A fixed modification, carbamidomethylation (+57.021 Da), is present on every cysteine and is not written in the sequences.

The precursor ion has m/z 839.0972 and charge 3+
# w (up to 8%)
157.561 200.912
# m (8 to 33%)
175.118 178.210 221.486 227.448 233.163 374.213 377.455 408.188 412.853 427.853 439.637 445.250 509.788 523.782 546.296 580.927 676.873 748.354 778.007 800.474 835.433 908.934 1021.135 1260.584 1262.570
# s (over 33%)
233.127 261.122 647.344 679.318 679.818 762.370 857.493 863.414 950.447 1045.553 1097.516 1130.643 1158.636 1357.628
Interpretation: GRVVIFGAGMGLPYFSTDTTAAQR
Chance of being right: 0.99
Alternative assignments: none found
Chemical formula: C112H175N31O33S; Precursor error: +0.3 ppm; Bonds covered: 14 of 23; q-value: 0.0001; Protein: Uridylate kinase (pyrH, A0QVD9); Position in protein: 136-159; Neutral mass: 2514.270 Da
Ions assigned:
175.118	y1
374.213	y3
445.250	y4
546.296	y5
647.344	y6
762.370	y7
863.414	y8
950.447	y9
1097.516	y10
1260.584	y11
1357.628	y12
679.318	y12^2
800.474	b8
857.493	b9
1045.553	b11
1158.636	b12
1130.643	a12
233.127	int PY-CO
261.122	int PY
408.188	int PYF
679.818	y12^2 isotope

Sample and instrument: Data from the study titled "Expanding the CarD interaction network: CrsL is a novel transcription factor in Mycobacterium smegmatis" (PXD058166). Source organism: Mycolicibacterium smegmatis. Recorded for this sample: material: cells; genotype: ApeB-FLAG; treatment: anhydrotetracycline induction; dose: 10 ng/mL anhydrotetracycline; time: stationary phase (24 h); medium: Middlebrook 7H9 with 0.2% glycerol and 0.05% Tween 80; extract: anti-FLAG immunoprecipitation eluate. Proteolytic enzyme: trypsin. Acquisition: HCD on Orbitrap Fusion Lumos.